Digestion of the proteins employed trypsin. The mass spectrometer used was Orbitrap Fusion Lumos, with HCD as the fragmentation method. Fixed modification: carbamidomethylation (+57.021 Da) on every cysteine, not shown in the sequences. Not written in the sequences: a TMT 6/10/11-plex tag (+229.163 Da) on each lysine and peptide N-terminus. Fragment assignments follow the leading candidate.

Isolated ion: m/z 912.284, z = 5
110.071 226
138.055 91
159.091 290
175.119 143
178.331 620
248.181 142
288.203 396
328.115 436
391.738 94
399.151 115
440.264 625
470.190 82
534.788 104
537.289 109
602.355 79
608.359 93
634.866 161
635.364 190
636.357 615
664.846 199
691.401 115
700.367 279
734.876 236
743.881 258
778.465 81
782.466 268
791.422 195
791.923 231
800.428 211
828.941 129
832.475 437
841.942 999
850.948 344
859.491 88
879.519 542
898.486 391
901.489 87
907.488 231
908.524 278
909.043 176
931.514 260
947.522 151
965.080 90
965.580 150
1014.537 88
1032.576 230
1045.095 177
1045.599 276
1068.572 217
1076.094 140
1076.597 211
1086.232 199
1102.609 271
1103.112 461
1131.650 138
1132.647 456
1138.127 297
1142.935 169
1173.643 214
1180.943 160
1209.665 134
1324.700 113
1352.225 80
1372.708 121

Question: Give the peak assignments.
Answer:
y1 +R	175.119
y6	782.466
y6^2	391.738
y7 +P	879.519
y7^2	440.264
y14^2	778.465
y17^2 +LFL	965.080
y18^2 +C	1045.095
y19^2 +D	1102.609
y20^2 +A	1138.127
y21^2 +A	1173.643
y25^2	1372.708
b4	602.355
b7 +LTD	931.514
b8 +H	1068.572
b8^2	534.788
b10^2 +PY	664.846
b11^2 +A	700.367
b12^2 +S	743.881
b13^2 +L	800.428
b14^2 +T	850.948
b15^2 +L	907.488
b12-H2O^2	734.876
b13-H2O^2	791.422
b14-H2O^2	841.942
b15-H2O^2	898.486
int(PDD)	328.115
int(PDDA)	399.151
int(PDDAA)	470.190
int(PFLLH)	608.359
Imm-H	110.071
b13-H2O^2 13C	791.923
y17^2 13C	965.580
y18^2 13C	1045.599
y19^2 13C	1103.112

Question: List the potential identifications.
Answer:
1. AMAVLTDHPYASLTLPDDAAADCLFLRPGLPGVPPFLLHR: 0.98

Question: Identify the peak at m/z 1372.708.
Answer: The ion at m/z 1372.708 is y25^2, corresponding to the last 25 residues (PDDAAADCLFLRPGLPGVPPFLLHR), charge 2+.

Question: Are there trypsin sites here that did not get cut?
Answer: It has none.

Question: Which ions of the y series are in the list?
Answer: y1, y6, y7, y14, y17, y18, y19, y20, y21 and y25.

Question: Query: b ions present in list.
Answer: b4, b7, b8, b10, b11, b12, b13, b14 and b15.